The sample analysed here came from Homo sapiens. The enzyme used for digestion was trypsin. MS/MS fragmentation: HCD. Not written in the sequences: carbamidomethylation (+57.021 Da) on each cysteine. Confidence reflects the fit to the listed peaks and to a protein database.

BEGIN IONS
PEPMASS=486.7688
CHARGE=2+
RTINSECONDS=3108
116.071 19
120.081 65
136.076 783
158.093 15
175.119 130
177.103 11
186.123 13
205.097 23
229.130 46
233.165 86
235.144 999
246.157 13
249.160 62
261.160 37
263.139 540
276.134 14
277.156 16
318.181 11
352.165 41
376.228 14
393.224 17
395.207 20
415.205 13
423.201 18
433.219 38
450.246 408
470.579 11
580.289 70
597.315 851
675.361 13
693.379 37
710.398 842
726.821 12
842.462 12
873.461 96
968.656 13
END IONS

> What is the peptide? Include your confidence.
VYIFGFAR
Estimated probability: 0.99

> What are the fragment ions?
a2+: 235.144
y5+: 597.315
y6+: 710.398
immonium Y: 136.076
b2+: 263.139
y4+: 450.246
y1+: 175.119
y7+: 873.461
int. IF-CO: 233.165
y5-NH3+: 580.289
immonium F: 120.081
int. YI-CO: 249.160
y2-NH3+: 229.130
int. FGF: 352.165
y4-NH3+: 433.219
int. IF: 261.160
y6-NH3+: 693.379
int. FG: 205.097
int. FGFA: 423.201
y3+: 393.224
int. YI: 277.156
y1-NH3+: 158.093
b3+: 376.228
int. GFA: 276.134
y2+: 246.157
int. IFG: 318.181
int. FG-CO: 177.103

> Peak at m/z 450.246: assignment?
Identity of m/z 450.246: y4+ - the last 4 residues (GFAR), charge 1+.

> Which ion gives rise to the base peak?
Ion: a2+. m/z: 235.144. Corresponds to the first 2 residues (VY), charge 1+, minus CO.

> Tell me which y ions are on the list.
y1, y2, y3, y4, y5, y6 and y7.